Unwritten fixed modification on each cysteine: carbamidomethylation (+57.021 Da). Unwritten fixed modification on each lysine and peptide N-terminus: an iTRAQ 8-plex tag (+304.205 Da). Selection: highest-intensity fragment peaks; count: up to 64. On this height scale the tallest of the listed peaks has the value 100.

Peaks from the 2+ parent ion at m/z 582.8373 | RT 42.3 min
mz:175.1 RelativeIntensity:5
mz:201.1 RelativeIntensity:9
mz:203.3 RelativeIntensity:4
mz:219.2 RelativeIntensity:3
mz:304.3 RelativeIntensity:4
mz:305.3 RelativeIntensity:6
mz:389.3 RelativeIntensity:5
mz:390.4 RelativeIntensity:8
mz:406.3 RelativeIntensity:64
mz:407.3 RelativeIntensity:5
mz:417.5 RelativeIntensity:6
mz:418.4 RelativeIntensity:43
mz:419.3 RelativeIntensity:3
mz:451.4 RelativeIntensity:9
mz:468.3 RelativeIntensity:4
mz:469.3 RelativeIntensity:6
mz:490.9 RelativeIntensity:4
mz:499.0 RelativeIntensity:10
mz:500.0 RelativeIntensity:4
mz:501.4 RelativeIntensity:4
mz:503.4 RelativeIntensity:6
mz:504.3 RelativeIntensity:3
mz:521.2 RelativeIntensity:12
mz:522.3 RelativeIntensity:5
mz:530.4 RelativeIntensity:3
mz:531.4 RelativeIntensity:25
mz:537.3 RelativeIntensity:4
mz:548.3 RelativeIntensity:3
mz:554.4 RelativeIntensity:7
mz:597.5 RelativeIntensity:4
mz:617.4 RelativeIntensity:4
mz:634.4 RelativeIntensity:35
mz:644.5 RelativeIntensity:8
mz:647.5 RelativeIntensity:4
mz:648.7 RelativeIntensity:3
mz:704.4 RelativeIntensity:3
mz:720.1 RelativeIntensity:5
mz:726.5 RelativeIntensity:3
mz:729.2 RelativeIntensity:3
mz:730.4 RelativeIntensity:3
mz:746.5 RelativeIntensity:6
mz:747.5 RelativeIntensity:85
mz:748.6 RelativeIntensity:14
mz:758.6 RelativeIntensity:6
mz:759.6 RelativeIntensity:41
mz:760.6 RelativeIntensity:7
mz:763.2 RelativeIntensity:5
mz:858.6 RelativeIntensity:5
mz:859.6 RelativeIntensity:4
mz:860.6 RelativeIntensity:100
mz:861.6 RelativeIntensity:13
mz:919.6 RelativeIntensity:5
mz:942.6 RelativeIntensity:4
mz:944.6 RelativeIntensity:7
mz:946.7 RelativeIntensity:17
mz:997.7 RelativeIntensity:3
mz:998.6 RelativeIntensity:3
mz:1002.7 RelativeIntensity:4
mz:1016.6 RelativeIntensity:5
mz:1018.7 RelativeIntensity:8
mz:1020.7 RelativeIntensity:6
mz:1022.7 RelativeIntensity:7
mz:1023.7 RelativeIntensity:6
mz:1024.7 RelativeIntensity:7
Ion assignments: 175.1: y1, 389.3: y3-NH3, 390.4: a1, 406.3: y3, 407.3: y3 iso1, 418.4: b1, 419.3: b1 iso1, 521.2: y4, 522.3: y4 iso1, 531.4: b2, 617.4: y5-NH3, 634.4: y5, 644.5: b3, 747.5: y6, 748.6: y6 iso1, 759.6: b4, 760.6: b4 iso1, 919.6: b5
Best candidate: LILDCAR - good
Chemical formula: C43[13C]7H89N14[15N]O14S
Bonds covered: 6 of 6
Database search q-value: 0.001
Neutral mass: 1163.660 Da
Stretches of unproven order: none

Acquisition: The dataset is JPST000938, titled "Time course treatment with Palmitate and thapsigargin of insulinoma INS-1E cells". Biological source: Rattus rattus. Conditions of this sample: material: INS-1E insulinoma cells; strain: INS-1E. The peptides result from digestion with trypsin. Acquired on LTQ Orbitrap Velos with CID. Fragments were measured at unit resolution, so match them within 0.5 m/z.